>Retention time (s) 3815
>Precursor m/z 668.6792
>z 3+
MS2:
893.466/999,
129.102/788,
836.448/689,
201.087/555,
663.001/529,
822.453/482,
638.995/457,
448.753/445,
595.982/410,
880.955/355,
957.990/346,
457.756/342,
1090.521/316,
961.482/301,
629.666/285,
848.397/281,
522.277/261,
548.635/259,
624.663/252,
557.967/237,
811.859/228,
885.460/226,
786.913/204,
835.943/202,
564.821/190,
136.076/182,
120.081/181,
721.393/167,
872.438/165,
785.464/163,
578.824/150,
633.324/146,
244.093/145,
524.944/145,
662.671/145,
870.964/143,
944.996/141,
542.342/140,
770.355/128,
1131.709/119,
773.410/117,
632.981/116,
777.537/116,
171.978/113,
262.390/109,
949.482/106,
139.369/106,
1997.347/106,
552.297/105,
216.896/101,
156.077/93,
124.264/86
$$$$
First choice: DKGRLSKEEIERMVNEA
Conf.: firm, 99%
Alternative assignments: none in contention
Monoisotopic mass: 2003.0106 Da
Precursor error: +2.6 ppm
Explained intensity: 52%
Bond coverage: 11 of 16
Residues the ladder does not order: G3-K7, E11-R12
Peak labels: 848.397 y7, 961.482 y8, 1090.521 y9, 880.955 y15^2+, 944.996 y16^2+, 785.464 b7, 457.756 b8^2+, 522.277 b9^2+, 578.824 b10^2+, 721.393 b12^2+, 786.913 b13^2+, 836.448 b14^2+, 893.466 b15^2+, 957.990 b16^2+, 201.087 y2-18, 872.438 y15-17^2+, 448.753 b8-18^2+, 949.482 b16-17^2+, 662.671 parent-18^3+, 663.001 parent-17^3+, 244.093 int. NE

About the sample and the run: organism=Trichoplusia ni. Sample details: strain: High Five cells; material: purified recombinant human UBR4/KCMF1/CALM1 complex with copurified insect proteins; extract: HisTrap affinity and size-exclusion purification. Enzymatic digestion was performed using Asp-N. The fragmentation method was HCD, and the measurements were made on Orbitrap Exploris 480.